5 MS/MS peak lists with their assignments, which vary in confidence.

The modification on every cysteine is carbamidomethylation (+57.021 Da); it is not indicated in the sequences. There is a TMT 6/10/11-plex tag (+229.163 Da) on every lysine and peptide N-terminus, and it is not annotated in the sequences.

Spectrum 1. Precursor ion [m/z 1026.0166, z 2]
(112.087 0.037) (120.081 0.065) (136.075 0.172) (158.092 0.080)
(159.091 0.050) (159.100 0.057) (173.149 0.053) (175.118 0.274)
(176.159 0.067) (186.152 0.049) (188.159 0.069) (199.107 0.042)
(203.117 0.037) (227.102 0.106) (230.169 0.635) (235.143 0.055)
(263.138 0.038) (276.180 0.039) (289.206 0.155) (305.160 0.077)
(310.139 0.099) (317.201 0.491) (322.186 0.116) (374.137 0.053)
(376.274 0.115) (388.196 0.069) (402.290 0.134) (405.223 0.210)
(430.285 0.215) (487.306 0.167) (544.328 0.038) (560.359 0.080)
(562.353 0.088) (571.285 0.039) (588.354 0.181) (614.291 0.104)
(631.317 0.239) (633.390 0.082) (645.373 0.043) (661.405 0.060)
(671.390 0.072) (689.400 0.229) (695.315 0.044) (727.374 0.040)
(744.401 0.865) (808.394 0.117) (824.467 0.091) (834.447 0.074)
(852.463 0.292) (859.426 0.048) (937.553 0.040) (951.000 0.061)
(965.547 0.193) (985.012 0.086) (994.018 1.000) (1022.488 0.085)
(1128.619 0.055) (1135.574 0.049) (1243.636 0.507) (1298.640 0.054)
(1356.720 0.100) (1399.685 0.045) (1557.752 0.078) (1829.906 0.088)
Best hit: SLGTTYIYDIPEM(ox)FR, 95%
Matched intensity: 84%; Cleavages seen: 12 of 14; Cleavage: one end was not made by the enzyme; Order not shown by the fragments: P11-M13
Explained peaks: 112.087 imm. R-NH3 | 120.081 imm. F | 136.075 imm. Y | 158.092 y1-NH3 | 175.118 y1 | 199.107 int PE-CO | 227.102 int PE | 230.169 whole tag | 289.206 a1 | 305.160 y2-NH3 | 317.201 b1 | 322.186 y2 | 374.137 int PEM(ox) | 402.290 a2 | 405.223 y3-CH4SO | 430.285 b2 | 487.306 b3 | 560.359 a4 | 588.354 b4 | 631.317 y5-CH4SO | 661.405 a5 | 671.390 b5-H2O | 689.400 b5 | 695.315 y5 | 744.401 y6-CH4SO | 808.394 y6 | 824.467 a6 | 834.447 b6-H2O | 852.463 b6 | 859.426 y7-CH4SO | 937.553 a7 | 965.547 b7 | 994.018 precursor-CH4SO²⁺ | 1022.488 y8-CH4SO | 1128.619 b8 | 1135.574 y9-CH4SO | 1243.636 b9 | 1298.640 y10-CH4SO | 1356.720 b10 | 1399.685 y11-CH4SO | 1557.752 y13-CH4SO

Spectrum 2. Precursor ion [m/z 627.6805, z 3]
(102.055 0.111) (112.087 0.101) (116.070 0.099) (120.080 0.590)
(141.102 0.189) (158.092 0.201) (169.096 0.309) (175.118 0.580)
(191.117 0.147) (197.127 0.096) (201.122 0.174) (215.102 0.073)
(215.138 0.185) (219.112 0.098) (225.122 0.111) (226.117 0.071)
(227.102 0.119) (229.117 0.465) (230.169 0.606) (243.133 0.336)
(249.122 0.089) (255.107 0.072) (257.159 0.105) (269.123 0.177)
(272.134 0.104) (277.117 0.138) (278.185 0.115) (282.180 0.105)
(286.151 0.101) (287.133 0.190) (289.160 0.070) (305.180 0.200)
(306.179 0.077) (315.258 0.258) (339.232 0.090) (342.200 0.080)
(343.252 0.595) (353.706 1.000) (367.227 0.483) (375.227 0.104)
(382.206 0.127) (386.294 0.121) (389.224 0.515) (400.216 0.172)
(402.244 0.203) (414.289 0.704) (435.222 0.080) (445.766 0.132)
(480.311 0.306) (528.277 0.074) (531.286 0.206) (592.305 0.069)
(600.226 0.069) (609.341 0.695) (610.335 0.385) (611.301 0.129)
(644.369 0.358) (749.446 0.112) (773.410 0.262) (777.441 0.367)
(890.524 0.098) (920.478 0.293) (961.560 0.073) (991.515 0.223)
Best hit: HLEPALAFQ(deam)LELNR, 99%
Matched intensity: 65%; Cleavages seen: 13 of 13; Order not shown by the fragments: none
Explained peaks: 102.055 imm. E | 112.087 imm. R-NH3 | 120.080 imm. F | 141.102 int PA-CO | 158.092 y1-NH3 | 169.096 int PA | 175.118 y1 | 191.117 int AF-CO | 215.138 int LE-CO | 219.112 int AF | 225.122 int LE-H2O | 227.102 int EP | 230.169 whole tag | 243.133 int LE | 249.122 int FQ(deam)-CO | 272.134 y2-NH3 | 277.117 int FQ(deam) | 282.180 int PAL | 289.160 y2 | 305.180 b3²⁺ | 339.232 a1 | 353.706 b4²⁺ | 367.227 b1 | 389.224 b5²⁺ | 402.244 y3 | 445.766 b6²⁺ | 480.311 b2 | 531.286 y4 | 610.335 b9-H2O²⁺ | 644.369 y5 | 749.446 a5 | 773.410 y6 | 777.441 b5 | 890.524 b6 | 920.478 y7 | 961.560 b7 | 991.515 y8

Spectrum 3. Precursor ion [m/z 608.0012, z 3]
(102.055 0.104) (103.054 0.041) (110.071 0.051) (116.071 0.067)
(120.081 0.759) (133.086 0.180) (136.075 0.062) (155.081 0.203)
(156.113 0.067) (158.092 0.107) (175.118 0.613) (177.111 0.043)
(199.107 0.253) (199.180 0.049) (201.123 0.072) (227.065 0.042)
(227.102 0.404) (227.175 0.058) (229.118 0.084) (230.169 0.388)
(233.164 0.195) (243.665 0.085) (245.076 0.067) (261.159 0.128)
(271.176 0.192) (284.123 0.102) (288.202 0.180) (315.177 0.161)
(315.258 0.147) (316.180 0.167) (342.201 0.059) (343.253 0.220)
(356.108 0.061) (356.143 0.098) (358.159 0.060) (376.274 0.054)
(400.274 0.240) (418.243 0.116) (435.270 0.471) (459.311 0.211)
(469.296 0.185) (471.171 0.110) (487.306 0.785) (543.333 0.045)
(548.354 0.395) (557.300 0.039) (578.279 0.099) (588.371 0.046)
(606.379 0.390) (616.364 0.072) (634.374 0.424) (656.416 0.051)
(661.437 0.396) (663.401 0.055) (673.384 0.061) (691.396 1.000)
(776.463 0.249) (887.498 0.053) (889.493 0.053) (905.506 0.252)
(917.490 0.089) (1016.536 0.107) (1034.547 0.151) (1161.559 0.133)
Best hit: IGSFGPQ(deam)EDLLFLR, 99%
Matched intensity: 89%; Cleavages seen: 13 of 13; Order not shown by the fragments: none
Explained peaks: 102.055 imm. E | 120.081 imm. F | 155.081 int GP | 158.092 y1-NH3 | 175.118 y1 | 199.107 int PQ(deam)-CO | 199.180 int LL-CO | 201.123 int DL-CO | 227.065 int ED-H2O | 227.102 int PQ(deam) | 227.175 int LL | 229.118 int DL | 230.169 whole tag | 233.164 int LF-CO | 245.076 int ED | 261.159 int LF | 271.176 y2-NH3 | 284.123 int GPQ(deam) | 288.202 y2 | 315.258 a1 | 342.201 int DLL | 343.253 b1 | 356.143 int PQ(deam)E | 358.159 int EDL | 400.274 b2 | 418.243 y3-NH3 | 435.270 y3 | 459.311 a3 | 469.296 b3-H2O | 471.171 int PQ(deam)ED | 487.306 b3 | 548.354 y4 | 557.300 y9-H2O²⁺ | 606.379 a4 | 616.364 b4-H2O | 634.374 b4 | 661.437 y5 | 663.401 a5 | 673.384 b5-H2O | 691.396 b5 | 776.463 y6 | 887.498 y7-H2O | 889.493 a7 | 905.506 y7 | 917.490 b7 | 1016.536 y8-H2O | 1034.547 y8 | 1161.559 b9

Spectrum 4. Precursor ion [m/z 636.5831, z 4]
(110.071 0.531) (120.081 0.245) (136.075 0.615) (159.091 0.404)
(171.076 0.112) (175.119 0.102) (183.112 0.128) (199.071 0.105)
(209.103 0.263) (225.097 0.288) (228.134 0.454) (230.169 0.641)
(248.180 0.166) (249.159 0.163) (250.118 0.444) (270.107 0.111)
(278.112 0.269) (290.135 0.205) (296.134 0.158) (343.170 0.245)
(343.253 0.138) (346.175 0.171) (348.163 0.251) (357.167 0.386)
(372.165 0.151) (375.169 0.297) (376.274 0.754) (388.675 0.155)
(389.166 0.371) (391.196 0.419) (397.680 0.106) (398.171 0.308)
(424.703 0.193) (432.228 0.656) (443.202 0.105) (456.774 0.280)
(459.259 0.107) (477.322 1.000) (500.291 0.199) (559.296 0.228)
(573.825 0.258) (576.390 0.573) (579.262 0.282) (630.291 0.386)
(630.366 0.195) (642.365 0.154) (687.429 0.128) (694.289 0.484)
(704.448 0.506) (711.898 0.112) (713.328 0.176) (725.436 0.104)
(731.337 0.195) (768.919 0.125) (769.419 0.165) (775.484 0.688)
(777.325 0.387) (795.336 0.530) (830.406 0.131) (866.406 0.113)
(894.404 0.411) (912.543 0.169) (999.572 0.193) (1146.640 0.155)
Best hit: SDM(ox)N(deam)TVLNYIFSHAQVTK, 99%
Matched intensity: 73%; Cleavages seen: 16 of 17; Order not shown by the fragments: S1-D2
Explained peaks: 110.071 imm. H | 120.081 imm. F | 136.075 imm. Y | 209.103 int HA | 225.097 int SH | 228.134 int LN | 230.169 whole tag | 250.118 int NY-CO | 278.112 int NY | 296.134 int SHA | 372.165 int FSH | 376.274 y1 | 391.196 int LNY | 432.228 b2 | 443.202 int FSHA | 456.774 y6²⁺ | 477.322 y2 | 500.291 y7²⁺ | 573.825 y8²⁺ | 576.390 y3 | 579.262 b3 | 630.291 b4-CH4SO | 630.366 y9²⁺ | 694.289 b4 | 704.448 y4 | 711.898 y10²⁺ | 731.337 b5-CH4SO | 768.919 y11²⁺ | 769.419 y11²⁺ M+1 | 775.484 y5 | 777.325 b5-H2O | 795.336 b5 | 830.406 b6-CH4SO | 866.406 a6 | 894.404 b6 | 912.543 y6 | 999.572 y7 | 1146.640 y8

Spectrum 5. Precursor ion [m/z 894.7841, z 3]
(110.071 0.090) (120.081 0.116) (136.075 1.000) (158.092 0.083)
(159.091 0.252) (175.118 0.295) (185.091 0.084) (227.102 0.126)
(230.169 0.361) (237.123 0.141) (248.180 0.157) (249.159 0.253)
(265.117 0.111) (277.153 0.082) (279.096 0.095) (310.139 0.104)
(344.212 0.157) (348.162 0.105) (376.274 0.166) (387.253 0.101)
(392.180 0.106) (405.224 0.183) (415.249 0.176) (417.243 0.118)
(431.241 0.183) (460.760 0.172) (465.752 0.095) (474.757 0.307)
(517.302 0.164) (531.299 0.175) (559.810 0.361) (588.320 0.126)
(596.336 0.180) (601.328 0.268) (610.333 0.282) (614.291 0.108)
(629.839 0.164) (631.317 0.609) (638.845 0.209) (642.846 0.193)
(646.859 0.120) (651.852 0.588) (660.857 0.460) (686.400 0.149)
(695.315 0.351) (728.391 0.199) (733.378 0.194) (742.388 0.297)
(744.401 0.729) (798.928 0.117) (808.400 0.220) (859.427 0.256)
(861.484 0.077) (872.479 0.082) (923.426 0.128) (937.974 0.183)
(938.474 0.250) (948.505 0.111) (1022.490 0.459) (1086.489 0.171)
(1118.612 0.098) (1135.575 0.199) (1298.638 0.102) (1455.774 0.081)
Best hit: RFQAQ(deam)SLGTTYIYDIPEM(ox)FR, 45%; or RFQ(deam)AQSLGTTYIYDIPEM(ox)FR, 45%
The site of the modification is ambiguous.
Explained peaks, taking the likeliest candidate: 120.081 imm. F | 136.075 imm. Y | 158.092 y1-NH3 | 175.118 y1 | 227.102 int PE | 230.169 whole tag | 237.123 int TY-CO | 249.159 int YI-CO | 265.117 int TY | 277.153 int YI | 279.096 int YD | 348.162 y5²⁺ | 392.180 int IYD | 405.224 y3-CH4SO | 431.241 b5²⁺ | 465.752 b6-H2O²⁺ | 474.757 b6²⁺ | 531.299 b7²⁺ | 559.810 b8²⁺ | 601.328 b9-H2O²⁺ | 610.333 b9²⁺ | 631.317 y5-CH4SO | 651.852 b10-H2O²⁺ | 660.857 b10²⁺ | 695.315 y5 | 733.378 b11-H2O²⁺ | 742.388 b11²⁺ | 744.401 y6-CH4SO | 798.928 b12²⁺ | 808.400 y6 | 859.427 y7-CH4SO | 923.426 y7 | 937.974 b14²⁺ | 938.474 b14²⁺ M+1 | 948.505 b6 | 1022.490 y8-CH4SO | 1086.489 y8 | 1118.612 b8 | 1135.575 y9-CH4SO | 1298.638 y10-CH4SO

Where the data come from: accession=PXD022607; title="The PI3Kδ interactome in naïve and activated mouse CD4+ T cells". Species of origin: Mus musculus. Conditions of this sample: material: CD4+ T cell blasts; extract: streptavidin affinity purification; mixed: p110δ-AviTag vs control pull-down, unstimulated vs TCR-stimulated. Proteins were proteolysed with trypsin. Mass spectrometer Q Exactive Plus, fragmentation HCD.